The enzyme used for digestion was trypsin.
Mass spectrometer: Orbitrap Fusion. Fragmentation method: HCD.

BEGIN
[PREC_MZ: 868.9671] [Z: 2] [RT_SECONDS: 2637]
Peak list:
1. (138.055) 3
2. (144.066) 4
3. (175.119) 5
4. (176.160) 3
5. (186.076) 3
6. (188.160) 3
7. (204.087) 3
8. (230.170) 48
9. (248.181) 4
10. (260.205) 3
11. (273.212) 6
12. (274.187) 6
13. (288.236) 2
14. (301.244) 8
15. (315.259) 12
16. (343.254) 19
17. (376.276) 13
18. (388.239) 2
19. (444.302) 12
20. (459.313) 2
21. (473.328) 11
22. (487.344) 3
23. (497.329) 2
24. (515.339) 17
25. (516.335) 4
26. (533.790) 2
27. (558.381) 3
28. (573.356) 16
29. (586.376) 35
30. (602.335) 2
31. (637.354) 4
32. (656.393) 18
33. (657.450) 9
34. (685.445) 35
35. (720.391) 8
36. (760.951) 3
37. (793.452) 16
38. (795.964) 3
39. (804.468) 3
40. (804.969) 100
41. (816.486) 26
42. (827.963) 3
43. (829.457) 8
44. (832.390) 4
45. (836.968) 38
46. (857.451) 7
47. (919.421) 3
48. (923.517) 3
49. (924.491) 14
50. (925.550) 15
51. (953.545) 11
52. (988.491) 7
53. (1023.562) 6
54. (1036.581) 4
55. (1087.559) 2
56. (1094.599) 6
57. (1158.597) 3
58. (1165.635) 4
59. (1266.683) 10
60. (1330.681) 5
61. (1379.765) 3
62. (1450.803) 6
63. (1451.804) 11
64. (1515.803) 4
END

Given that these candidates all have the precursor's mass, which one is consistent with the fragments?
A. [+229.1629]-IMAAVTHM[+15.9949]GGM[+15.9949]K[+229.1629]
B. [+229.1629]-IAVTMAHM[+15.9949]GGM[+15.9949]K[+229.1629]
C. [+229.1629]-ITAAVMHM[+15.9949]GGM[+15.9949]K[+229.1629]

C, that is, [+229.1629]-ITAAVMHM[+15.9949]GGM[+15.9949]K[+229.1629]. Counting the matched b and y ions gives 5 for A, 5 for B and 9 for C.

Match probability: 99%
Peak labels: intact tag at 230.170, a1 at 315.259, b1 at 343.254, y1 at 376.276, b2 at 444.302, y2-CH4SO at 459.313, a3 at 487.344, b3-H2O at 497.329, b3 at 515.339, y3-CH4SO at 516.335, a4 at 558.381, y4-CH4SO at 573.356, b4 at 586.376, y4 at 637.354, a5 at 657.450, b5 at 685.445, y5-CH4SO at 720.391, b6 at 816.486, p-CH4SO^2 at 836.968, y6-CH4SO at 857.451, a7 at 925.550, b7 at 953.545, y7-CH4SO at 988.491, b8-CH4SO at 1036.581, y8-CH4SO at 1087.559, y9-CH4SO at 1158.597, y11-CH4SO at 1330.681